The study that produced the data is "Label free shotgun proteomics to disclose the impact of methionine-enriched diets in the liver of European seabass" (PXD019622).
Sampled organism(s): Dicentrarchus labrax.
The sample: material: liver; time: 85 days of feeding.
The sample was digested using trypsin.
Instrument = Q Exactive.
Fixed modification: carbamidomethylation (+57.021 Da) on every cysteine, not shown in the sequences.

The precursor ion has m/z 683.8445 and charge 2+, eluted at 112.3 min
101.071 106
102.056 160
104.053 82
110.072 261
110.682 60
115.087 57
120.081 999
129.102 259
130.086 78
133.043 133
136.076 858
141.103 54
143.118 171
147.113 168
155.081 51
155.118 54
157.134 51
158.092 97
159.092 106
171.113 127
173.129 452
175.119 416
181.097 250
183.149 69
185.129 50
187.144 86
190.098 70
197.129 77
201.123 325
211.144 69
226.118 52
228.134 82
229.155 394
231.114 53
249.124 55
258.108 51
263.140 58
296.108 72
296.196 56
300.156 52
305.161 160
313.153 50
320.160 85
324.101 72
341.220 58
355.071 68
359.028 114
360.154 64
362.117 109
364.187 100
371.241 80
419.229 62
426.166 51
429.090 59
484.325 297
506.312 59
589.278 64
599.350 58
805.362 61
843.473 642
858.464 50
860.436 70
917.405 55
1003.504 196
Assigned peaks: y1 = 175.119 | y3 = 371.241 | y4 = 484.325 | y5 = 599.350 | y7 = 843.473 | y8 = 1003.504 | b2 = 201.123 | b3 = 364.187 | y1-NH3 = 158.092 | a2 = 173.129 | internal LP-CO = 183.149 | internal PV = 197.129 | internal LP = 211.144 | internal YC-CO = 296.108 | internal YC = 324.101 | internal PFD = 360.154 | immonium F = 120.081 | immonium C(cam) = 133.043 | immonium Y = 136.076
Best match: SLYCPFDLPVR (99%)
PTMs: only the fixed ones
Chemical formula: C63H95N15O17S
Backbone bonds with an ion: 7 of 10
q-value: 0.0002
Protein's organism: Dicentrarchus labrax
Measured neutral mass: 1365.674 Da